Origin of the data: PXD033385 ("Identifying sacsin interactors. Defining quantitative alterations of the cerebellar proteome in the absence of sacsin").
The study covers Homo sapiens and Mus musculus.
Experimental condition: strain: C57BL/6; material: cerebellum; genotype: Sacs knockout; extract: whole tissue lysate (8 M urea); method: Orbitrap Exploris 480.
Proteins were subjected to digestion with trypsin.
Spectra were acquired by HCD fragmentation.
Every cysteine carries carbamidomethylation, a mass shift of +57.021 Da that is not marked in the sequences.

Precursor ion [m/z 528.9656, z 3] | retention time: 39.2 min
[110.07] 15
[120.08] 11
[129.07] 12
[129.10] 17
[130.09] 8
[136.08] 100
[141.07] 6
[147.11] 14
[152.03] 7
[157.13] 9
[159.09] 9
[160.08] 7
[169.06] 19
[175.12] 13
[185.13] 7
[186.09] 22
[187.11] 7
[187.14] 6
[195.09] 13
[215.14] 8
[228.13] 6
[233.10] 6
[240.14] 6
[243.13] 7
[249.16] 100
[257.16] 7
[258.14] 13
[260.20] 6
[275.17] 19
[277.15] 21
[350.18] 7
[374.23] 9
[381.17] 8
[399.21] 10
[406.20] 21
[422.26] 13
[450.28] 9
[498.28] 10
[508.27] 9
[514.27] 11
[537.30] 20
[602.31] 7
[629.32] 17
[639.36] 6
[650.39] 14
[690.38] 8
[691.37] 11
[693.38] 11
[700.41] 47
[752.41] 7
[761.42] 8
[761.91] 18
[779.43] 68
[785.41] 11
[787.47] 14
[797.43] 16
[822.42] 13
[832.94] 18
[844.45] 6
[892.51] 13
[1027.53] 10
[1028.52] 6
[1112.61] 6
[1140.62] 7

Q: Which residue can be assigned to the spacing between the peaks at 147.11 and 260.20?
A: The difference is 113.09, which corresponds to leucine or isoleucine (L/I), residue mass 113.08.

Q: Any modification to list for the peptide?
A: No reportable modification.

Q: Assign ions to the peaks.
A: 147.11 -> y1 +K; 260.20 -> y2 +L; 187.14 -> y3^2 +I; 787.47 -> y7; 700.41 -> y12^2; 186.09 -> b2 +GQ; 602.31 -> b5 +PRY; 350.18 -> b6^2 +P; 129.10 -> y1-H2O; 130.09 -> y1-NH3; 169.06 -> b2-NH3; 136.08 -> Y immonium

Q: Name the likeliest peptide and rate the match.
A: GQPRYPVNSVNILK, probability 99%
Likely interfering peptide: YIEIYVQK/2 at m/z 528.29, with 275.17 -> y2; 277.15 -> b2; 406.20 -> b3; 537.30 -> y4; 650.39 -> y5; 779.43 -> y6; 892.51 -> y7